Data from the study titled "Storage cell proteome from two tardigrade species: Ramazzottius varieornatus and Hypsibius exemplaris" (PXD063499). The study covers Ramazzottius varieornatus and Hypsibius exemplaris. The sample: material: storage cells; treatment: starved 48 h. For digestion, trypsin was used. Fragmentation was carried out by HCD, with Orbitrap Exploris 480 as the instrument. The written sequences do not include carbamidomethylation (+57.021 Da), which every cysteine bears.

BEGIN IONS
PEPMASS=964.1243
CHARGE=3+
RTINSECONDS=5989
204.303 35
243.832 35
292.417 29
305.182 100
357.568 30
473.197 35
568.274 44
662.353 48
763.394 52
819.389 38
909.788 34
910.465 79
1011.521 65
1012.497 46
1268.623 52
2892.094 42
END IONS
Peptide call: NQETIVTYTATGDDLEQTFTSNGVTGK
Posterior probability: 90%
Chemical formula: C122H192N32O49
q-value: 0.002
Protein's organism: Ramazzottius varieornatus
Order not fixed by the main ion series: N1-T4, I5-L15, E16-Q17, S21-V24, T25-K27
Explained peaks: 305.182 -> y3+, 662.353 -> y7+, 763.394 -> y8+, 910.465 -> y9+, 1011.521 -> y10+, 1268.623 -> y12+, 473.197 -> b4+, 568.274 -> b5-H2O+